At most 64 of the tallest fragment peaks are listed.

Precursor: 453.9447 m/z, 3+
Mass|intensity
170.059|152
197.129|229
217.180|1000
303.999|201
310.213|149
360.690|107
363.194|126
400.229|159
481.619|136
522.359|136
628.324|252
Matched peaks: y3+ +PQR 400.229, y5+ +PM 628.324, y6++ +P 363.194, b3+ +VLP 310.213, b5+ +VI 522.359
First choice: VLPVILPPMPQR
Match probability: 90%
Not ruled out: n/a
Chemical formula: C64H110N16O14S | Calculated monoisotopic mass: 1358.8108 Da | Precursor error: +1.1 ppm | Bond coverage: 5 of 11 | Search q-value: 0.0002 | Organism: Bos taurus | Stretches of unproven order: V1-P3, V4-I5, P8-M9, P10-R12

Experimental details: Species sampled: Bos taurus. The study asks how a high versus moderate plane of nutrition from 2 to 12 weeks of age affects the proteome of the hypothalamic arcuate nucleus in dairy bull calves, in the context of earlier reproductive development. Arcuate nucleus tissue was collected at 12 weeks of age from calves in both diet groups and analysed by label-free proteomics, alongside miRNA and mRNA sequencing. The peptides come from proteins digested with trypsin. Tandem mass spectra were obtained on Q Exactive HF by means of HCD fragmentation.